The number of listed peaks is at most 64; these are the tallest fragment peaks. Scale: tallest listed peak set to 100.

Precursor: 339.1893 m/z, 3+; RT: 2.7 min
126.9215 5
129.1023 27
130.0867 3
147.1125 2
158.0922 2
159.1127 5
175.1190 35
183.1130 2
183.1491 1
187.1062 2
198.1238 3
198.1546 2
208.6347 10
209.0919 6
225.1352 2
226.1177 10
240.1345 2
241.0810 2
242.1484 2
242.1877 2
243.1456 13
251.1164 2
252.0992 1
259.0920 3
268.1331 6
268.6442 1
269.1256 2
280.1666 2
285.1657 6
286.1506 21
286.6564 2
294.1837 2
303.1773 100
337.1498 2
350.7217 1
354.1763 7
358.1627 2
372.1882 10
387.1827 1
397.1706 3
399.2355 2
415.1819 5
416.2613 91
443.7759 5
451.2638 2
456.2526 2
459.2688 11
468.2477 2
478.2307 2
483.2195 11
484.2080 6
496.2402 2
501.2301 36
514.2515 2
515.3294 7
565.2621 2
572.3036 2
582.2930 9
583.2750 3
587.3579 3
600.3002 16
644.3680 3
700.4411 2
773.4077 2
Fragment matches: 158.0922 -> y1-NH3+, 175.1190 -> y1+, 208.6347 -> y3++, 225.1352 -> b2-H2O+, 226.1177 -> b2-NH3+, 241.0810 -> EE-H2O internal, 242.1484 -> IQ internal, 243.1456 -> b2+, 251.1164 -> b4++, 259.0920 -> EE internal, 285.1657 -> y2-H2O+, 286.1506 -> y2-NH3+, 303.1773 -> y2+, 354.1763 -> b3-H2O+, 358.1627 -> EEV internal, 372.1882 -> b3+, 399.2355 -> y3-NH3+, 416.2613 -> y3+, 451.2638 -> y7++, 483.2195 -> b4-H2O+, 484.2080 -> b4-NH3+, 501.2301 -> b4+, 515.3294 -> y4+, 572.3036 -> a5+, 582.2930 -> b5-H2O+, 583.2750 -> b5-NH3+, 600.3002 -> b5+, 644.3680 -> y5+, 773.4077 -> y6+
ID: NKEEVIQR - 99%
Modified residues: none; Error: +0.3 ppm; Source protein: V-type proton ATPase subunit G (AWC38_SpisGene13807, A0A2B4RX14); Residues: 67-74

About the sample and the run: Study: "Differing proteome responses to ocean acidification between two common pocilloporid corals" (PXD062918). Organism: Stylophora pistillata. Tissue lysed in 5% SDS buffer with grinding and sonication, reduced (DTT), alkylated (IAA), ethanol-precipitated, digested with trypsin, C18 SPE desalted; label-free LC-MS/MS on Q Exactive HF (P. damicornis) and Orbitrap Fusion Lumos. Experimental condition: material: whole body tissue; treatment: seawater pCO2 ~940 ppm; time: 62 days; medium: seawater at 28 C; method: Q Exactive HF, label-free. Enzymatic digestion was performed using trypsin. How were the ions fragmented? By HCD.